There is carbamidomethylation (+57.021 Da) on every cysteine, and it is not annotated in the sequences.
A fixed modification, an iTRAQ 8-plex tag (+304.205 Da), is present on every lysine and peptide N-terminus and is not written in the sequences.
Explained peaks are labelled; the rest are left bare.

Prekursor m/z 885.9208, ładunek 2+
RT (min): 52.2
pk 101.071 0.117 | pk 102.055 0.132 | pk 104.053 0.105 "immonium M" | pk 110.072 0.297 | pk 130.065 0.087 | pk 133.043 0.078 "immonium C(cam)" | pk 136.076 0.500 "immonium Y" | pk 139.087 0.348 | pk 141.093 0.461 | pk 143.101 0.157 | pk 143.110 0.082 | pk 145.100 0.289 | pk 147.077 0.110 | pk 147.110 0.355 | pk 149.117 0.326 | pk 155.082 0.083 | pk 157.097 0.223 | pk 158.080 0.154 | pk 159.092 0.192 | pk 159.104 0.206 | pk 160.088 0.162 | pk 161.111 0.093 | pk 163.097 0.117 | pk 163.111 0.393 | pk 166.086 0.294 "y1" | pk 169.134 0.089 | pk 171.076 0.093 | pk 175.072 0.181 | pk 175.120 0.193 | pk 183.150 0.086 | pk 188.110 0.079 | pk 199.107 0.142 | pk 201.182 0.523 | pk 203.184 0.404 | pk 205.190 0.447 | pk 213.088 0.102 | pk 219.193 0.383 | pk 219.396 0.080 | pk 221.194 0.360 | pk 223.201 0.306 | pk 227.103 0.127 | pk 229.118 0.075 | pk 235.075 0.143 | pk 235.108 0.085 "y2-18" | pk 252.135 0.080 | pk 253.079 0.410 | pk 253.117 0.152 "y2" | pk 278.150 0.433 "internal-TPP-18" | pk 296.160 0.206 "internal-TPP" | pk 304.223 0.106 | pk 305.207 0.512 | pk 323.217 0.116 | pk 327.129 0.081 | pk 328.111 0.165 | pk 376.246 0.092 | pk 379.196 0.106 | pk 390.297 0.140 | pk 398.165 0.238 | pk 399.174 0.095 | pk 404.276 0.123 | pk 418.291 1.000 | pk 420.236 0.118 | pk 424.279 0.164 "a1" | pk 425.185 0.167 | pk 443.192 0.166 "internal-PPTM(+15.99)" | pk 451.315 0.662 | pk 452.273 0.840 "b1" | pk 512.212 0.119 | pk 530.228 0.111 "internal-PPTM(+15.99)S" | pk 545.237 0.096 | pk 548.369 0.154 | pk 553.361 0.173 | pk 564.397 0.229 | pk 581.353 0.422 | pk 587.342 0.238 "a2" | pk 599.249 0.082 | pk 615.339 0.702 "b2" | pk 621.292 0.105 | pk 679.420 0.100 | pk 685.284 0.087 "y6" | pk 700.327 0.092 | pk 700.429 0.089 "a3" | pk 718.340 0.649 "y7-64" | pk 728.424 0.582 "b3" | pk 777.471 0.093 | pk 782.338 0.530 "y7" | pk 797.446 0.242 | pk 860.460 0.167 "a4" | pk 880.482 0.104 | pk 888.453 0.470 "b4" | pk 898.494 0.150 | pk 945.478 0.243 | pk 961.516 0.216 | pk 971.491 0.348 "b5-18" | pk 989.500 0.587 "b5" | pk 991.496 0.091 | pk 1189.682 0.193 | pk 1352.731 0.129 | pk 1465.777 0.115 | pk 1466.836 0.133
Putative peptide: FYLCTPPTM(+15.99)SSF
How sure: 75%
Next best: FYLCTPP(+15.99)TMSSF - 20%
Observed mass: 1769.827 Da

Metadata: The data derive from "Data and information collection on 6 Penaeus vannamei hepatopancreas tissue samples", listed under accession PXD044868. The sample was taken from Penaeus vannamei. Recorded for this sample: material: hepatopancreas; treatment: white spot syndrome virus infection; time: 12 h post infection. Proteins were proteolysed with trypsin. Spectrometer: Q Exactive HF.